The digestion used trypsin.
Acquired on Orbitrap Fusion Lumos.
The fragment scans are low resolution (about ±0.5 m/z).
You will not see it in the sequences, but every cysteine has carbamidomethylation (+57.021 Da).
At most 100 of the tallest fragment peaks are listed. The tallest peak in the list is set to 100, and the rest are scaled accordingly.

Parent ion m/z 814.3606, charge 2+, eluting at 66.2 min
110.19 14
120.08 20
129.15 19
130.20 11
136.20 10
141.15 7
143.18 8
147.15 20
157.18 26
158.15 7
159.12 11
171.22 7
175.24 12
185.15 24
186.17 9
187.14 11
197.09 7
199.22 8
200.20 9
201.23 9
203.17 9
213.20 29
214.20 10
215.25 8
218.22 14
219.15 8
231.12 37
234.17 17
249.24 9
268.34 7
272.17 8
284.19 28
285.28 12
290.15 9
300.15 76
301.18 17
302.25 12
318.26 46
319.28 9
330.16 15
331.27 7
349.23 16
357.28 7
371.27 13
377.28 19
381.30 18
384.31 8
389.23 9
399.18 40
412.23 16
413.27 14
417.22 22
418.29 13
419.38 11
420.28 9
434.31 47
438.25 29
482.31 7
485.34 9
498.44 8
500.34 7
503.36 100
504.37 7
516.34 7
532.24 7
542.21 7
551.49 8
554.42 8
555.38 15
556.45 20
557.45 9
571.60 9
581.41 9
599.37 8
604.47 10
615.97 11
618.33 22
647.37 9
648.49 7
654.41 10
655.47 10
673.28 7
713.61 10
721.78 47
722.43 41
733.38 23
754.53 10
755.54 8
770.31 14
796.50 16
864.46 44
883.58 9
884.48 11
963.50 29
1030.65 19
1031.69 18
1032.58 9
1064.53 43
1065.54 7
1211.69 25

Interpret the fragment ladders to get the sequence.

The neutral mass of the precursor (m/z 814.3606, 2+) is 1626.707 Da.

From the C-terminus, the y series, with water plus one proton (19.018) as its origin:
y1 147.15: +128.13 = K/Q
y2 218.22: +71.07 = A
y3 319.28: +101.06 = T
y5 503.36: +184.08 = a gap that could be A + L/I, or P + S
y6 618.33: +114.97 = D
y7 733.38: +115.05 = D
y8 864.46: +131.08 = M
y9 963.50: +99.04 = V
y10 1064.53: +101.03 = T
y11 1211.69: +147.16 = F
Step from the final y ion to the whole peptide (MH+): 416.02 = a gap, left open

b series, N-terminal residue first, counted from a proton (1.007):
b2 231.12: +230.11 = a gap that could be D + D, or E + T, or M + V
b3 318.26: +87.14 = S
b4 417.22: +98.96 = V

Combined: [gap 230.11]SVFTVMDD[gap 184.08]TA(K/Q). These steps give only the mass of each gap.

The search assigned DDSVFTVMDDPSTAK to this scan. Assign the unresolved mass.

- DD: calculated 230.054, observed 230.11
- PS: calculated 184.085, observed 184.08
The whole peptide comes to 1626.708 Da, against 1626.707 measured.

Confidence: 0.99
Identified fragments: imm. F (120.08), y1-H2O (129.15), y1 (147.15), y2-H2O (200.20), a2 (203.17), b2-H2O (213.20), y2 (218.22), b2 (231.12), a3 (290.15), b3-H2O (300.15), b3 (318.26), y3 (319.28), a4 or y4-NH3 (389.23), b4-H2O (399.18), b4 (417.22), y9²⁺ (482.31), y5-H2O (485.34), y5 (503.36), y5+i (504.37), y6 (618.33), b6-H2O (647.37), y7 (733.38), y8 (864.46), y9 (963.50), y10 (1064.53), y10+i (1065.54), y11 (1211.69)